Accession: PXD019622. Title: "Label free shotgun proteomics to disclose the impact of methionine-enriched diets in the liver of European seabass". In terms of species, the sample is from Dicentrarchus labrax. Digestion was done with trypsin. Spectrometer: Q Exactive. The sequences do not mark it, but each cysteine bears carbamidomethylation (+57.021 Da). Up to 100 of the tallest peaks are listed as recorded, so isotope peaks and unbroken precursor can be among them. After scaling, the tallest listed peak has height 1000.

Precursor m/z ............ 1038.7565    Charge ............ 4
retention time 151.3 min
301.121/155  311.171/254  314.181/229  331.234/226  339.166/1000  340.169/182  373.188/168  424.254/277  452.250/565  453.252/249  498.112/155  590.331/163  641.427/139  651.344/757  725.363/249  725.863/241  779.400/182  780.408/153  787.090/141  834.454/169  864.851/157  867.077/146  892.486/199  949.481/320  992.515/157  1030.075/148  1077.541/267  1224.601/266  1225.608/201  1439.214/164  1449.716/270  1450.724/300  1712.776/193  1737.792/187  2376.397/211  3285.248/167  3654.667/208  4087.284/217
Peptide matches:
#1 (-17.03)-QNLLQAAGNVGQASGELLSHIGETDTDPQFQDMLMQLAK (strong, 90%)
Modified residues: cyclisation to pyroglutamate on the N-terminus | Monoisotopic mass: 4150.9940 Da | Intensity explained: 70% | Cleavages seen: 12 of 38 | Residues the ladder does not order: Q1-L3, Q5-A6, A7-G8, N9-V10, G11-D27, P28-Q29, M33-L34, M35-Q36, L37-K39
Marked peaks: 311.171 [a3], 331.234 [y3], 339.166 [b3], 340.169 [b3 isotope], 373.188 [internal PQF], 424.254 [a4], 452.250 [b4], 453.252 [b4 isotope], 590.331 [y5], 651.344 [b6], 725.363 [y12^2+], 725.863 [y12^2+ isotope], 779.400 [b8], 780.408 [b8 isotope], 834.454 [y7], 949.481 [y8], 992.515 [b10], 1077.541 [y9], 1224.601 [y10], 1225.608 [y10 isotope], 1449.716 [y12], 1450.724 [y12 isotope]